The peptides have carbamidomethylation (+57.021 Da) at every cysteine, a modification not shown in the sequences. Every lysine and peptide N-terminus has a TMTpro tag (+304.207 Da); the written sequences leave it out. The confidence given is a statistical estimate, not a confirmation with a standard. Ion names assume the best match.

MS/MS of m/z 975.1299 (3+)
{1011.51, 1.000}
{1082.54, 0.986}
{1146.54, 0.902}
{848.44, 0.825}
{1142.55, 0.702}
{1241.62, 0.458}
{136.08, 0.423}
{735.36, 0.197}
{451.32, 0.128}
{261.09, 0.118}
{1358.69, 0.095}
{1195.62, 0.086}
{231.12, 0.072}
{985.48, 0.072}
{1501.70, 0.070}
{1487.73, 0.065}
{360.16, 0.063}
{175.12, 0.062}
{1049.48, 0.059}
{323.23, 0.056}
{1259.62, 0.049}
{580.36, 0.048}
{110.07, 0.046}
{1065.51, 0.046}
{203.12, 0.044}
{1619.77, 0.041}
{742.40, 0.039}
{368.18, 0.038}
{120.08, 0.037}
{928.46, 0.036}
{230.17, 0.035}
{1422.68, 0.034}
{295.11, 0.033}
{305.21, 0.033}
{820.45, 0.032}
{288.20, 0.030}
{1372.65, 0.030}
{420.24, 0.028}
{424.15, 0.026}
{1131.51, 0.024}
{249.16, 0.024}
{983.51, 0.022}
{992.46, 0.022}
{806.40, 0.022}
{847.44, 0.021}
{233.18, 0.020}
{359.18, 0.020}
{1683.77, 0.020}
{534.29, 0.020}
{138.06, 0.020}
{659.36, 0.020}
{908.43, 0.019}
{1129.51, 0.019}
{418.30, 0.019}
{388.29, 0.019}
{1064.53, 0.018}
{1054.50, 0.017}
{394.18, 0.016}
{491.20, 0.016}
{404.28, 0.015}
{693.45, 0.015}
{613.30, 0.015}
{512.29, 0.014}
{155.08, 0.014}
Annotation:
1011.51 → b6
1082.54 → y10-CH4SO
1146.54 → y10
848.44 → b5
1142.55 → b7
1241.62 → b8
136.08 → imm Y
735.36 → b4
261.09 → int ME
1358.69 → y12-CH4SO
1195.62 → y11-CH4SO
231.12 → int MV
985.48 → y9-CH4SO
1501.70 → b10
1487.73 → y13-CH4SO
360.16 → int VME
175.12 → y1
1049.48 → y9
1259.62 → y11
110.07 → imm H
203.12 → int MV-CO
742.40 → y6-CH4SO
120.08 → imm F
928.46 → y8-CH4SO
1422.68 → y12
295.11 → int YM
305.21 → whole tag
820.45 → a5
288.20 → y2
1372.65 → b9
420.24 → b1
424.15 → int MEY
983.51 → a6
992.46 → y8
806.40 → y6
534.29 → b2
659.36 → y5
1129.51 → y10-NH3
394.18 → int YMV
491.20 → int MVME
512.29 → y4
155.08 → int PG
Candidate: DNSNLYMVMEYIPGGEM(+15.99)FSHLR [99%]
Explained intensity: 91%
Cleavages seen: 18 of 21
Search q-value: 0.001
From protein: cAMP-dependent protein kinase catalytic subunit alpha (LOC103052934, A0A9F5N463)
Protein positions: 100-121
Protein's organism: Python bivittatus
Observed mass: 2922.368 Da
Order not shown by the fragments: S3-N4, G15-E16, S19-H20

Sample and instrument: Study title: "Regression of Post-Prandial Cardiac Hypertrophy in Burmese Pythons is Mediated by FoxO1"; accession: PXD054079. The specimen is from Python bivittatus. Recorded for this sample: material: heart ventricle tissue; mixed: pooled feeding timepoints (TMT multiplex). Digestion protease: trypsin. Analysis was carried out on Q Exactive HF-X. Fragment m/z values are singly charged equivalents where a charge could be assigned, and as recorded otherwise.